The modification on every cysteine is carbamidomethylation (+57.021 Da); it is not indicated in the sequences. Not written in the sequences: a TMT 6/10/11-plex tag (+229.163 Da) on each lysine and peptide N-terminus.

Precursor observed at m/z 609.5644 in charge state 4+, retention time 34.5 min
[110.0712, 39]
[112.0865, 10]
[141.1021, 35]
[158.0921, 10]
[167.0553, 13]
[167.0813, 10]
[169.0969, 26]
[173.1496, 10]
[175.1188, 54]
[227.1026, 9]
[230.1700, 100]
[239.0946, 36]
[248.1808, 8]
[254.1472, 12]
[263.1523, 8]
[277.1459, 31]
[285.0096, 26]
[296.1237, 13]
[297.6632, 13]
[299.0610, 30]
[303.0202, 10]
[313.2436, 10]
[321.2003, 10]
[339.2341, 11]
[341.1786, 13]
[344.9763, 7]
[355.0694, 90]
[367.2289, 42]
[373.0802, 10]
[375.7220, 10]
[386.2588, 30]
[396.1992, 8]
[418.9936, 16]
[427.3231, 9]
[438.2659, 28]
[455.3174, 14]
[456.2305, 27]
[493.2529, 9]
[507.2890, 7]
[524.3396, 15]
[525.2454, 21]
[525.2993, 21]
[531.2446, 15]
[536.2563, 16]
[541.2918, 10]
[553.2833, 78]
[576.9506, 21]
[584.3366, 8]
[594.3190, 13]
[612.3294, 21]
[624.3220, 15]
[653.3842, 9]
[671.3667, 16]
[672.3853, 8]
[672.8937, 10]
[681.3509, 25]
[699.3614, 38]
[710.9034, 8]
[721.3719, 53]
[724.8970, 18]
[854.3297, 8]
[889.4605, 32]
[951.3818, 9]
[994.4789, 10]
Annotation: y1 +R (175.1188); y4 +GSH (456.2305); y5 +P (553.2833); y5^2 (277.1459); y6 +A (624.3220); y7 +P (721.3719); y9 +PA (889.4605); y11^2 +PK (672.3853); b1 +H (367.2289); b2 +A (438.2659); b3 +S (525.2993); b3^2 (263.1523); b4 +S (612.3294); b5 +S (699.3614); y1-NH3 (158.0921); y5-NH3 (536.2563); b3-H2O (507.2890); b3-H2O^2 (254.1472); b4-H2O (594.3190); b4-H2O^2 (297.6632); b5-H2O (681.3509); b5-H2O^2 (341.1786); b8-H3PO4 (994.4789); b10-H3PO4^2 (724.8970); a1 (339.2341); a4 (584.3366); a5 (671.3667); int PA-CO (141.1021); int PA (169.0969); int PE (227.1026); int PK-CO (427.3231); int PK (455.3174); immonium H (110.0712); immonium R-NH3 (112.0865); intact tag (230.1700)
Peptide call: HASSSPES(+79.97)PKPAPAPGSHR, 65%; or HASSS(+79.97)PESPKPAPAPGSHR, 20%; or other, 15%
Same sequence; the site is what is uncertain.
Source protein: Serine/arginine repetitive matrix protein 2 (SRRM2, Q9UQ35) | Residues: 433-451 | Organism: Homo sapiens | Observed mass: 2434.228 Da

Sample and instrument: Taxon: Homo sapiens. Digest: trypsin. Acquisition instrument: Q Exactive.